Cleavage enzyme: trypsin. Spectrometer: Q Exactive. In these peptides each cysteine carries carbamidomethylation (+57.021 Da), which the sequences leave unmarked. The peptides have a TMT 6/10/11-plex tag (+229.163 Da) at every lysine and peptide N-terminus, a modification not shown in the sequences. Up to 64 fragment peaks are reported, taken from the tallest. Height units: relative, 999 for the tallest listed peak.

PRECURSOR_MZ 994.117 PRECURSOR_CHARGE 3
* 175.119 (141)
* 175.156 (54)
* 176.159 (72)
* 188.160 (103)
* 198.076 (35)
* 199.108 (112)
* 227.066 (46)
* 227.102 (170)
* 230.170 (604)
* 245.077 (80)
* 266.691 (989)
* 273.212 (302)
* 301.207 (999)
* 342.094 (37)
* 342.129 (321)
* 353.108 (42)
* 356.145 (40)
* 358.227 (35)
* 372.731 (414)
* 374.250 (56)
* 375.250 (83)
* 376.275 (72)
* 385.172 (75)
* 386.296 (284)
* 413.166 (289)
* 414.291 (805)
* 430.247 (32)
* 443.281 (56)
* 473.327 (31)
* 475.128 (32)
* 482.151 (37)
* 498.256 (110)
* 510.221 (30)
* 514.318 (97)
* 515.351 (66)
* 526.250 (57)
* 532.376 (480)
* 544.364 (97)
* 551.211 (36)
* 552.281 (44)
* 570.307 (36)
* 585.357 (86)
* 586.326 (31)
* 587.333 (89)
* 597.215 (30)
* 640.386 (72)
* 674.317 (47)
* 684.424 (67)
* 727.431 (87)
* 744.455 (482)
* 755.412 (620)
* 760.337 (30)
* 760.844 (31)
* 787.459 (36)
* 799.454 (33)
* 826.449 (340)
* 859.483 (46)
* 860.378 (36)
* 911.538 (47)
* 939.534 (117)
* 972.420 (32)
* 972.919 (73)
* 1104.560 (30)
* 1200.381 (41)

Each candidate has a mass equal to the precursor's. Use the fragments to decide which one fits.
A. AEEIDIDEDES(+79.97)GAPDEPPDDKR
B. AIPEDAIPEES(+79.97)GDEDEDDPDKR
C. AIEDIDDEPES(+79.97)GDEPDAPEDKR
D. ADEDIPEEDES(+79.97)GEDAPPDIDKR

AIPEDAIPEES(+79.97)GDEDEDDPDKR (B). Counting the matched b and y ions gives 6 for A, 16 for B, 5 for C and 4 for D.

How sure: very high
Peak identities: 301.21 = b1 | 266.69 = y2++ | 414.29 = b2 | 755.41 = b5 | 230.17 = cleaved tag | 744.46 = y4 | 532.38 = y2 | 372.73 = y4++ | 826.45 = b6 | 342.13 = internal PED | 273.21 = a1 | 413.17 = internal PEDA | 386.30 = a2 | 227.10 = internal PE | 175.12 = y1 | 939.53 = b7 | 199.11 = internal PE-CO | 727.43 = y4-NH3 | 245.08 = internal ED | 640.39 = b4 | 515.35 = y2-NH3 | 526.25 = internal PEDAI | 911.54 = a7 | 674.32 = y9++ | 859.48 = y5 | 227.07 = internal ED-H2O | 552.28 = y7++ | 356.15 = internal PEE | 430.25 = y5++ | 475.13 = internal DEDD | 972.42 = y15-H3PO4++ | 760.84 = y11++ iso1 | 760.34 = y11++